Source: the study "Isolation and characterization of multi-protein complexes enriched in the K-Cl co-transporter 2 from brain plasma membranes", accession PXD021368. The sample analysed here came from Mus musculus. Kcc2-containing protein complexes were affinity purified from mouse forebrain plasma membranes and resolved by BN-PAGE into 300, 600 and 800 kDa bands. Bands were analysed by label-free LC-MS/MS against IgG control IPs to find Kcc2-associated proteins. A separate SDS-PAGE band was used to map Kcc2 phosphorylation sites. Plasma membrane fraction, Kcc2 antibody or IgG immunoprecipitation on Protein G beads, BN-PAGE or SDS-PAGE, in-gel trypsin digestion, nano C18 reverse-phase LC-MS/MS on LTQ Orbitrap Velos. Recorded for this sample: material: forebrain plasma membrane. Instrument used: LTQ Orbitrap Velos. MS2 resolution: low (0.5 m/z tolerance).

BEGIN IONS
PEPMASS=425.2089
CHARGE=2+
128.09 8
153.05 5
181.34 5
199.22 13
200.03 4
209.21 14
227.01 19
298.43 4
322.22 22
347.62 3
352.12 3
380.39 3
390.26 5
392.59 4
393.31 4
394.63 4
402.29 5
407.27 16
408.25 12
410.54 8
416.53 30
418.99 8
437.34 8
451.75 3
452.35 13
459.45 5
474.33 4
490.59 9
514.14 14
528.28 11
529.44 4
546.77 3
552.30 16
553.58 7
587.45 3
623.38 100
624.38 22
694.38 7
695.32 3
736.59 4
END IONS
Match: LLAC[+57.0215]GC[+57.0215]R, probability 0.90
Modified residues: carbamidomethylation on C4 and carbamidomethylation on C6
Molecular formula: C33H60N12O10S2
Intensity explained: 51%
Order not shown by the fragments: C4-R7
Peaks accounted for: 199.22 -> a2, 209.21 -> b2-18, 227.01 -> b2, 298.43 -> b3, 416.53 -> precursor-18^2, 552.30 -> y4, 623.38 -> y5, 624.38 -> y5 13C, 736.59 -> y6